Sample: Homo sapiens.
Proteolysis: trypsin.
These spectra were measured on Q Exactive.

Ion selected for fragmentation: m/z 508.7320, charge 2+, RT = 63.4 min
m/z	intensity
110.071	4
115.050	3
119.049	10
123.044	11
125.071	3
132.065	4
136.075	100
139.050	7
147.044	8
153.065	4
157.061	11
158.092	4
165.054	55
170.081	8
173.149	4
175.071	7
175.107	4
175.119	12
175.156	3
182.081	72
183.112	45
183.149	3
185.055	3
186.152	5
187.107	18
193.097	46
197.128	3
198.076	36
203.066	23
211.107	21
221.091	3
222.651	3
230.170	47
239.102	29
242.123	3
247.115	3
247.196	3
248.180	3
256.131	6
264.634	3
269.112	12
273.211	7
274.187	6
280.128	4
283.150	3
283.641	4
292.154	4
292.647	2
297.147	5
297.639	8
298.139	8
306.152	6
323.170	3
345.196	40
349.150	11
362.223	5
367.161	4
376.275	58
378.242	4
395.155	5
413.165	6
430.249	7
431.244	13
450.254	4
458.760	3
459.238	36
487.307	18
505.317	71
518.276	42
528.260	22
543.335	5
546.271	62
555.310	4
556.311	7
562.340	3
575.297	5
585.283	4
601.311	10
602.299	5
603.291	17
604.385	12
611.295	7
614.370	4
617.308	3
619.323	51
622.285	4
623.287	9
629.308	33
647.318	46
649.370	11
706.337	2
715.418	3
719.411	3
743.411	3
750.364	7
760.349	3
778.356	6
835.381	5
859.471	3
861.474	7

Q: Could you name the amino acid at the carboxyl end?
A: It is tyrosine (Y).

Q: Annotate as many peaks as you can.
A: Y immonium at 136.075 | y1 at 182.081 | y2-H2O at 221.091 | intact tag at 230.170 | y2 at 239.102 | b1 at 345.196 | a2 at 431.244 | b2 at 459.238 | a3 at 518.276 | b3-H2O at 528.260 | b3 at 546.271 | a4 at 619.323 | b4-H2O at 629.308 | b4 at 647.318 | a5 at 750.364 | b5-H2O at 760.349 | b5 at 778.356 | b6 at 835.381

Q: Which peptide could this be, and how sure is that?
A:
#1 [TMT6plex]-DNSTMGY, high

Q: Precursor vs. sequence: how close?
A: The calculated m/z equals 508.7315; accordingly, the error equals +1.1 ppm.